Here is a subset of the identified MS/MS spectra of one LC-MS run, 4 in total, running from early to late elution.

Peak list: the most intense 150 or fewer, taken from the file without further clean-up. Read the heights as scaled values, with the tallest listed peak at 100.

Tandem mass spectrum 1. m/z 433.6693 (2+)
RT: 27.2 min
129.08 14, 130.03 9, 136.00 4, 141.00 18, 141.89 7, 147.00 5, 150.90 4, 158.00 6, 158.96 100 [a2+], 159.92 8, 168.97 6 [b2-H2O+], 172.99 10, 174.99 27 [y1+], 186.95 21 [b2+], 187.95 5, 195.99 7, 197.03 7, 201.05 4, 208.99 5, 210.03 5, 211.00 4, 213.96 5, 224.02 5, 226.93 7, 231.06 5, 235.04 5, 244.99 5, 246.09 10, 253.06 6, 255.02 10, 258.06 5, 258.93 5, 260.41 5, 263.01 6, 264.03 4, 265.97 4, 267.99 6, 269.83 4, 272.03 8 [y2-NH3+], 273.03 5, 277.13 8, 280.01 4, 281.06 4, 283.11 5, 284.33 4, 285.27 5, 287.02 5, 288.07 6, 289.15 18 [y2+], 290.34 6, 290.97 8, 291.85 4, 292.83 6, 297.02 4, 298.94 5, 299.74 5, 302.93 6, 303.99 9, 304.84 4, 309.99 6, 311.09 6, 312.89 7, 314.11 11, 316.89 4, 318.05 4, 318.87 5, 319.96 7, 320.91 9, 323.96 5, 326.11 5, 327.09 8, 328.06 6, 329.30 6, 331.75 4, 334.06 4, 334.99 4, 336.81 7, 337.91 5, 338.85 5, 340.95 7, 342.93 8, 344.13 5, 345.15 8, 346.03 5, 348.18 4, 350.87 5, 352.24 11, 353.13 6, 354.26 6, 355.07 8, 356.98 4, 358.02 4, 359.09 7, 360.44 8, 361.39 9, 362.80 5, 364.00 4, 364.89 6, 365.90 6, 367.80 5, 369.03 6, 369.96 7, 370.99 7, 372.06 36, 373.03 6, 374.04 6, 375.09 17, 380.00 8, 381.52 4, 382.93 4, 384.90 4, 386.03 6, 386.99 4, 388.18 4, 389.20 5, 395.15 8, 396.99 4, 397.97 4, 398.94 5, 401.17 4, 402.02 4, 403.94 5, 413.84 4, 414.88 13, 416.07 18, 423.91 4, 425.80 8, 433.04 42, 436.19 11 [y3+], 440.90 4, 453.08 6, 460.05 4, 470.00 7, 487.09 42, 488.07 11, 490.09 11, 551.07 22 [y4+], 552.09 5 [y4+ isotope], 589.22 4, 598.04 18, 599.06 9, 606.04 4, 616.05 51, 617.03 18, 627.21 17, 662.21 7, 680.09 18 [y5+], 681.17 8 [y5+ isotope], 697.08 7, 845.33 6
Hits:
  DAEDM[Oxidation]NR - 0.98
Modified residues: oxidation on M5
Error: +0.5 ppm
Explained intensity: 19%
Protein match: Laminin subunit alpha-4 (LAMA4, Q16363)

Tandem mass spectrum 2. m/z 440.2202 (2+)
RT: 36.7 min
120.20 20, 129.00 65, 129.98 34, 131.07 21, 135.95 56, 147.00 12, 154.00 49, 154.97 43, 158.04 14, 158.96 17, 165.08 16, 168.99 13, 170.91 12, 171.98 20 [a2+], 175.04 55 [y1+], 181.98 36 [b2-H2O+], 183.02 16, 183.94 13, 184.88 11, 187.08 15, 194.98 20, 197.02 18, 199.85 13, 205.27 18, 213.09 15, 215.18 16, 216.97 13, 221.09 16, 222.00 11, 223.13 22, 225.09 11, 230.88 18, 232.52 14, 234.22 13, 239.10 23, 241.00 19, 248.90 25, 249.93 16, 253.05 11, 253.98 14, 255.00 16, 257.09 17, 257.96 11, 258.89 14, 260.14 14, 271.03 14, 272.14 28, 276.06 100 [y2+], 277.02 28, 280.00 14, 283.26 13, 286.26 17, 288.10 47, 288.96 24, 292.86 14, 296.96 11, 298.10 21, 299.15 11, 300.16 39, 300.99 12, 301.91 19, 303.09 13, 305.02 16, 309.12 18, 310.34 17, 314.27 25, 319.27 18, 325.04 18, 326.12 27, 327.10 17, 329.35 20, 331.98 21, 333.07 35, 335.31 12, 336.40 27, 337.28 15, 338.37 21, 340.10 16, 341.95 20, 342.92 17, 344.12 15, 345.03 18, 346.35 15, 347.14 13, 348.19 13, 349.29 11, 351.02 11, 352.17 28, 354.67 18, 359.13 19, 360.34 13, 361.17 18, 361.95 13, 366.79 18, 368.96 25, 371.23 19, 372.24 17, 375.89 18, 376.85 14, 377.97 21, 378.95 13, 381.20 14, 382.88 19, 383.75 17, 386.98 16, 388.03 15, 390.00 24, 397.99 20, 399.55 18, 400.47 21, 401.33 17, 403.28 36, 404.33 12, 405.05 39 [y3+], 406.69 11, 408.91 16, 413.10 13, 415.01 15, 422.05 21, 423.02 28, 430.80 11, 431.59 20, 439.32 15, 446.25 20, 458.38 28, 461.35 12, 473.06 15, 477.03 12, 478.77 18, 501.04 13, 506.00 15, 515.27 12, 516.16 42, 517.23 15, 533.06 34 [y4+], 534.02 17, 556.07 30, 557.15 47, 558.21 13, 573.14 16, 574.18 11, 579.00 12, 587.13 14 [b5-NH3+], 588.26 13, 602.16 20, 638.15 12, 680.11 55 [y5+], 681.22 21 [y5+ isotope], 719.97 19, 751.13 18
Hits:
  QAFQETR - 0.99
Modified residues: none
Error: +1.4 ppm
Explained intensity: 12%

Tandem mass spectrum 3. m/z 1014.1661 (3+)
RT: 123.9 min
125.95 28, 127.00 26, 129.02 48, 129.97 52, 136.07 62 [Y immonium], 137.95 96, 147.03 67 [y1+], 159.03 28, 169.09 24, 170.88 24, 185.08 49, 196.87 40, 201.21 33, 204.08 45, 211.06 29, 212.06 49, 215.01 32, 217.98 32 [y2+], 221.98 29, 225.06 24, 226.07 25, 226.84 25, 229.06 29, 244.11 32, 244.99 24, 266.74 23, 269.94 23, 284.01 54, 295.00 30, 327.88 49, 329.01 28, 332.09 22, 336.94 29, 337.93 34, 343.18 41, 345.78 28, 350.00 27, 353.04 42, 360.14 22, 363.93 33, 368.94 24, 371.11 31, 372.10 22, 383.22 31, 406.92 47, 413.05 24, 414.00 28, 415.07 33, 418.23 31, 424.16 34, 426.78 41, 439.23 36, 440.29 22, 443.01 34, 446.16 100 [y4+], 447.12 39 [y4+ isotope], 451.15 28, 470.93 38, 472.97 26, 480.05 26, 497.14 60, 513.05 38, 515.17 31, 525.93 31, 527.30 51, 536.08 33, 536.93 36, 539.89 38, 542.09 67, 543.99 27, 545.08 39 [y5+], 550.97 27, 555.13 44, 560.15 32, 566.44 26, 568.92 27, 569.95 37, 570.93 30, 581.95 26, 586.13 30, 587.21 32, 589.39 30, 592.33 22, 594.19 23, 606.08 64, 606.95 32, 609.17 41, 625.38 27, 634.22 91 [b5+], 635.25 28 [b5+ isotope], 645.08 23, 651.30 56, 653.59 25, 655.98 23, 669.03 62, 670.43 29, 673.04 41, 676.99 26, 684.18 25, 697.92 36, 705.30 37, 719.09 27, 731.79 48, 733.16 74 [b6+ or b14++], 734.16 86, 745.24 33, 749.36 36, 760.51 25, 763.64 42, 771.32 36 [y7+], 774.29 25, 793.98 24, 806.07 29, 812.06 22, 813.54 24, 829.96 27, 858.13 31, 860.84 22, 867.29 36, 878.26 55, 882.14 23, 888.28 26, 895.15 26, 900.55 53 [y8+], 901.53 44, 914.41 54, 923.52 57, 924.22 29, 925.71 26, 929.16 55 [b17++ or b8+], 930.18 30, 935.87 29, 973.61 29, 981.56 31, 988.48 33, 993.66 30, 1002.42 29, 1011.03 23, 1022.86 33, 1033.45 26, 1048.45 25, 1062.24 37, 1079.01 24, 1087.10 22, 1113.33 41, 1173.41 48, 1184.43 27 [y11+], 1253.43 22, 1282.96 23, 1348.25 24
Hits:
  M[Oxidation]ADHYVPVPGGPNNNNYANVELIVDIAK - 0.99
Modified residues: oxidation on M1
Error: +0.1 ppm
Explained intensity: 13%
Protein match: Acetyl-CoA carboxylase 2 (ACACB, O00763)

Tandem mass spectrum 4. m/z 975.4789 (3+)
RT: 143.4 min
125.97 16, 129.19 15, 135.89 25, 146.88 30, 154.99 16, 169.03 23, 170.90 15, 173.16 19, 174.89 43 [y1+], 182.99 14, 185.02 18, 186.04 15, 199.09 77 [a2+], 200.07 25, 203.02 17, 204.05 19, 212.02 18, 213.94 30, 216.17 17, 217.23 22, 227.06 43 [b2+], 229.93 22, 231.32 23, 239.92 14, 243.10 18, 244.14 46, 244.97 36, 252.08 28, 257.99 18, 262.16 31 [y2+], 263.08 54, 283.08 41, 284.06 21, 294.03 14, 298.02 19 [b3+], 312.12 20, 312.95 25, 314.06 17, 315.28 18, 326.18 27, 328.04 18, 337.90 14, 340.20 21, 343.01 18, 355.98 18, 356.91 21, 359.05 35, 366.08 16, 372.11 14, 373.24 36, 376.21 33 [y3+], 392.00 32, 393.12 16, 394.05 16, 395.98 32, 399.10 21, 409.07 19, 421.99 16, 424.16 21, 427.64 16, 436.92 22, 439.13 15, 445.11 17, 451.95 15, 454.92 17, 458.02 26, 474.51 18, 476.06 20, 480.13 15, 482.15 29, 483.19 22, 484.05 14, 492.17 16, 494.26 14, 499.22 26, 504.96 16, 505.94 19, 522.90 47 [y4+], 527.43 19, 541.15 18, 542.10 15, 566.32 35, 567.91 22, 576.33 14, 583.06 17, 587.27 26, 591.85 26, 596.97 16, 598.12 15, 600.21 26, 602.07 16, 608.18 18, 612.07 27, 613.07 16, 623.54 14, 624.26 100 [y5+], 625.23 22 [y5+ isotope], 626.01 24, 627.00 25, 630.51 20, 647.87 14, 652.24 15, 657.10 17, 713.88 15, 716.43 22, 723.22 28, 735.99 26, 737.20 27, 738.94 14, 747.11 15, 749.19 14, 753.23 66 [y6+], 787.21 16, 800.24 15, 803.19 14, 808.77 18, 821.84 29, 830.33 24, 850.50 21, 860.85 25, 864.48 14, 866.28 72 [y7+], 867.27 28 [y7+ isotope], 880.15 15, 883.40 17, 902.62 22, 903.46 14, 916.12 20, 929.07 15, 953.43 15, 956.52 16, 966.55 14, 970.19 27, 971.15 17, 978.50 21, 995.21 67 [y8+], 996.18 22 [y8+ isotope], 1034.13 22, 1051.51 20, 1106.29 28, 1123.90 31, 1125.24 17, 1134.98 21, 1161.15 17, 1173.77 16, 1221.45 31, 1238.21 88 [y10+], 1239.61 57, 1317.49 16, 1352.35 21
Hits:
  ILAQTLTDGGVM[Oxidation]DELINEELETFNSR - 0.99
Modified residues: oxidation on M12
Error: +1.0 ppm
Explained intensity: 21%
Protein match: Dystrophin (DMD, P11532)

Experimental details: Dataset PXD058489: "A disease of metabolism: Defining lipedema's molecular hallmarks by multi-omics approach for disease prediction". The sample material stems from Homo sapiens. Conditions of this sample: run type: fraction series; material: subcutaneous adipose tissue; fraction: gel slice 1. Digestion enzyme: trypsin. Instrument | Orbitrap Fusion Lumos. Low-resolution MS/MS; allow 0.5 m/z on fragment masses.